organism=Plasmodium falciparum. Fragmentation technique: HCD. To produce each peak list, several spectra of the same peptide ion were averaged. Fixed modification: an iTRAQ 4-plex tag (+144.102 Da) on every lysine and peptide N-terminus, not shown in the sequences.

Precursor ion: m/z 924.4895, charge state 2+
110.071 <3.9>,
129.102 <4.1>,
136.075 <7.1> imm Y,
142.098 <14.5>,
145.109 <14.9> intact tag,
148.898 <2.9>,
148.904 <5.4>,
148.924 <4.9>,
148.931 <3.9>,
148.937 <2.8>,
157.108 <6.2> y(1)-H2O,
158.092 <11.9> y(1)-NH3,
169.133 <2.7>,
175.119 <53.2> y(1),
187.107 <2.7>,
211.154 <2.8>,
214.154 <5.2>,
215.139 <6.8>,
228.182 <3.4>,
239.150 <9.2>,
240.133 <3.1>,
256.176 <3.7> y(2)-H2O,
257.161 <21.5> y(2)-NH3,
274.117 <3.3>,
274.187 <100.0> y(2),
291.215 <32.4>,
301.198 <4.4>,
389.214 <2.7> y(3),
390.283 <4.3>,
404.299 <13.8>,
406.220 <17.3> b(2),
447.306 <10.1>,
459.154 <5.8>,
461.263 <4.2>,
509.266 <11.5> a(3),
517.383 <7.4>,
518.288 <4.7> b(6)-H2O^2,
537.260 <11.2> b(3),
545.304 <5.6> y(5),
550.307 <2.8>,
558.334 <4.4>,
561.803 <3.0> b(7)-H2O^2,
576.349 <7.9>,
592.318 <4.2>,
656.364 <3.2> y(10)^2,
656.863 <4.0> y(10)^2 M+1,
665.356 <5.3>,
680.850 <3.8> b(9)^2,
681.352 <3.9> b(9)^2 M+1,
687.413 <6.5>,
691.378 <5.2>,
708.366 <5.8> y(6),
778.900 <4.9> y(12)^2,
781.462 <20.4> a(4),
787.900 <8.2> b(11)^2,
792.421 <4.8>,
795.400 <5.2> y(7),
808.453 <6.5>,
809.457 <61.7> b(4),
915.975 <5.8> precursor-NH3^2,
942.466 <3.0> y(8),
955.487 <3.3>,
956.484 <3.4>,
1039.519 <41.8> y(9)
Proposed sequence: FNMKPFSYGVDVR
Assignment confidence: 0.99
Alternative assignments: -
Calculated monoisotopic mass: 1846.9644 Da; Matched intensity: 67%; Stretches of unproven order: none